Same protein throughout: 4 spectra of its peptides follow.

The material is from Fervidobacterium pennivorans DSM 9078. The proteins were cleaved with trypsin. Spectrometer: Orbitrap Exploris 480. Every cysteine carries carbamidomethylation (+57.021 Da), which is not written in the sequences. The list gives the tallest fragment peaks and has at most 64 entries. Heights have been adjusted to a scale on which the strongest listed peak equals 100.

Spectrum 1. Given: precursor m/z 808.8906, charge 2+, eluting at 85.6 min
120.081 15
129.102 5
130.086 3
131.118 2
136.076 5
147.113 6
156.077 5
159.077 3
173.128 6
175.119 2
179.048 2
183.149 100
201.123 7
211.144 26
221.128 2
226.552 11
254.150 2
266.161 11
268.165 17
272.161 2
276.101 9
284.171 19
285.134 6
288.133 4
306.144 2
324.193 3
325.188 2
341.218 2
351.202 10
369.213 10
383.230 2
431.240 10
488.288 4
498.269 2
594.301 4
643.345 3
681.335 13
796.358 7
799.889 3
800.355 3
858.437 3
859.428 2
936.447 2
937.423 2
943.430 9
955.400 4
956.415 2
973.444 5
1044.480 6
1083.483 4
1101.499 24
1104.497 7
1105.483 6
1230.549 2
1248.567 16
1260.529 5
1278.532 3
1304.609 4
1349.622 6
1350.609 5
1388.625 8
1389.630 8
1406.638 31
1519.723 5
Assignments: y1 +K 147.113, y2 +H 284.171, y3 +F 431.240, y4 +Y 594.301, y5 +S 681.335, y6 +D 796.358, y7 +F 943.430, y8 +T 1044.480, y9 +G 1101.499, y10 +F 1248.567, y11 +T 1349.622, y12 +G 1406.638, y13 +I 1519.723, b2 +PI 211.144, b3 +G 268.165, b4 +T 369.213, b9 936.447, y1-18 129.102, y1-17 130.086, y2-18 266.161, y9-18 1083.483, y10-18 1230.549, y12-18 1388.625, b4-18 351.202, b5-18 498.269, a2 183.149, a4 341.218, precursor-18(2+) 799.889, int(GT) 159.077, int(IGT-18) 254.150, int(IGT) 272.161, int(FH) 285.134, int(GTF-18) 288.133, int(GTF) 306.144, imm F 120.081, imm Y 136.076, y12-18 isotope 1389.630
Possible identities:
#1 PIGTFGTFDSYFHK, confident

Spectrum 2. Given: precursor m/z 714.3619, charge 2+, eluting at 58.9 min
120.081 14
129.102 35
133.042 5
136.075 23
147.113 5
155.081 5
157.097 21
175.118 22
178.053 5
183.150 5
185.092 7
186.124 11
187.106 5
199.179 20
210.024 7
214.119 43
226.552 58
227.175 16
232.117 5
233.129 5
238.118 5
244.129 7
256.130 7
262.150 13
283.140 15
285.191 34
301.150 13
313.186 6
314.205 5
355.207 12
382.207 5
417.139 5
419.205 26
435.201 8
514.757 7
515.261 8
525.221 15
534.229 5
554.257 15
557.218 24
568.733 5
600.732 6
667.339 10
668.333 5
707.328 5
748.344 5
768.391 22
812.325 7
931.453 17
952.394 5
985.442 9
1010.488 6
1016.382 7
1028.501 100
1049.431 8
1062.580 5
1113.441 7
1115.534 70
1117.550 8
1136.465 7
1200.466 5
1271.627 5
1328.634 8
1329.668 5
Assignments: y1 +R 175.118, y2 +S 262.150, y4 +YQ[Deamidated] 554.257, y5 +I 667.339, y6 +T 768.391, y7 +Y 931.453, y8 +P 1028.501, y8(2+) 514.757, y9 +S 1115.534, y11 +GV 1271.627, y12 +G 1328.634, b2 +VG 157.097, b3 +G 214.119, b4 +V 313.186, y8-18 1010.488, b5-18 382.207, a2 129.102, a3 186.124, a4 285.191, int(SP) 185.092, int(VS) 187.106, int(GVS) 244.129, int(GGVS) 301.150, imm Y 136.075, y8(2+) isotope 515.261
Possible identities:
#1 VGGVSPYTIYQ[Deamidated]SR, confident

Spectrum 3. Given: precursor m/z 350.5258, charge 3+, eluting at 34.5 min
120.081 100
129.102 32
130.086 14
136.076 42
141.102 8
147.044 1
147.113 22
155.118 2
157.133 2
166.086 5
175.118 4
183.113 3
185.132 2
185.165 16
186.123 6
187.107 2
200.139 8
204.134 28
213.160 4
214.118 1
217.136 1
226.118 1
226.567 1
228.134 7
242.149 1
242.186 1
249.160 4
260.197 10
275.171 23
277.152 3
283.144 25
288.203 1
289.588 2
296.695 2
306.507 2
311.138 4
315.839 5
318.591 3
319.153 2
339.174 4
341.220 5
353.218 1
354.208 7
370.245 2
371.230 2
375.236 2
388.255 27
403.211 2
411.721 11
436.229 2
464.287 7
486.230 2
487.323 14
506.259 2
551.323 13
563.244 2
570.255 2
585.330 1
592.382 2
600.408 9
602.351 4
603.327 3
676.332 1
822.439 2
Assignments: y1 +K 147.113, y2 +L 260.197, y3(2+) +F 204.134, y4 +G 464.287, y5 +K 592.382, y5(2+) 296.695, y6(2+) +D 354.208, y7 +D 822.439, y7(2+) 411.721, b2 +NI 228.134, y1-18 129.102, y1-17 130.086, y2-18 242.186, y7-17(2+) 403.211, a2 200.139, int(KG) 186.123, imm F 120.081
Possible identities:
#1 NIDDKGFLK, confident

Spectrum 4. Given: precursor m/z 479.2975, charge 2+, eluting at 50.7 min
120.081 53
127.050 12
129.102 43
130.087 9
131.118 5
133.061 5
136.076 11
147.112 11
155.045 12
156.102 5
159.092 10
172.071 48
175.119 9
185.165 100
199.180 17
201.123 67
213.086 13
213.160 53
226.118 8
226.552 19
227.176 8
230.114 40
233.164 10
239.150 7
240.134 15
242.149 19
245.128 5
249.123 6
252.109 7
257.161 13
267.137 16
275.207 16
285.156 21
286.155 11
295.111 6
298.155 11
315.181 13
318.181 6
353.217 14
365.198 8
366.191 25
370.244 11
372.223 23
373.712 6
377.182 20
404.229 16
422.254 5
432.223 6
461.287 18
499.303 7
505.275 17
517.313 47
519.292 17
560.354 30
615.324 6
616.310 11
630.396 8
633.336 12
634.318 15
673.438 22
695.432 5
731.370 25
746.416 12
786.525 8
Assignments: y1 +K 147.112, y2 +K 275.207, y3 +W 461.287, y4 +V 560.354, y5 +I 673.438, y6 +L 786.525, b2 +GN 172.071, b3 +L 285.156, y1-18 129.102, y1-17 130.087, b2-17 155.045, a3 257.161, imm W 159.092
Possible identities:
#1 GNLIVWKK, confident

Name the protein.
Peptidase family protein (Ferpe_1936, H9UEP2).

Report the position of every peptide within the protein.
GNLIVWKK (43-50), NIDDKGFLK (72-80), VGGVSPYTIYQSR (84-96), PIGTFGTFDSYFHK (145-158).

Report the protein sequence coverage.
covered=44; length=335 residues; coverage=13%